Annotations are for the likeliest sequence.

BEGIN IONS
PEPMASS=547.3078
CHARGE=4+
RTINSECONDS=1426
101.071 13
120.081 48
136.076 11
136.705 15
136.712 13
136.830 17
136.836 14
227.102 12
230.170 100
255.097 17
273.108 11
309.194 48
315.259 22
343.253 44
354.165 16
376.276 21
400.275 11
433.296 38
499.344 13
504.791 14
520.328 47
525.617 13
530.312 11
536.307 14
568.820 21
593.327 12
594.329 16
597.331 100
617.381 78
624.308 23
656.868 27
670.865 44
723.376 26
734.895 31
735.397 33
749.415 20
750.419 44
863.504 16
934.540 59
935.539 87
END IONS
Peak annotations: 376.276 = y1 +K(tmt) | 433.296 = y2 +G | 520.328 = y3 +S | 617.381 = y4 +P | 309.194 = y4²⁺ | 504.791 = b4²⁺ | 568.820 = b5²⁺ +Q | 597.331 = b6²⁺ +G | 670.865 = b7²⁺ +F | 734.895 = b8²⁺ +Q | 101.071 = imm(Q) | 120.081 = imm(F) | 136.076 = imm(Y) | 230.170 = tag ion | 735.397 = b8²⁺ iso1
Proposed peptides:
* (tmt)-K(tmt)YEEQGFQTPSGK(tmt) (0.99)
Molecular formula: C90[13C]12H159N20[15N]3O29
Explained intensity: 53%
Backbone bonds with an ion: 9 of 12
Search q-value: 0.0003
Species: Oceanidesulfovibrio marinus
Neutral mass: 2185.202 Da
Stretches of unproven order: K1-E4

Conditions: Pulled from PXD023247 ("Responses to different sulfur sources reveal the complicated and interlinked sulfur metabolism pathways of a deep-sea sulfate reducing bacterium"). The sample comes from Oceanidesulfovibrio marinus. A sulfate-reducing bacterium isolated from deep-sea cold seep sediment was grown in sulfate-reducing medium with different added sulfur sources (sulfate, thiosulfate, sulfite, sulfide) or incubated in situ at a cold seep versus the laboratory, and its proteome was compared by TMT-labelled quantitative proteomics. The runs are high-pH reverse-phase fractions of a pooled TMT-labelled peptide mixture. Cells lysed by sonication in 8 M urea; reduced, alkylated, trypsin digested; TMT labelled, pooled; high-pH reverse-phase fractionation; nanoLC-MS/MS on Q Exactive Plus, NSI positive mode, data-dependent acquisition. Sample details: run type: fraction series; strain: CS1; material: cells. The peptides come from proteins digested with trypsin. MS instrument: Q Exactive Plus | fragmentation: HCD.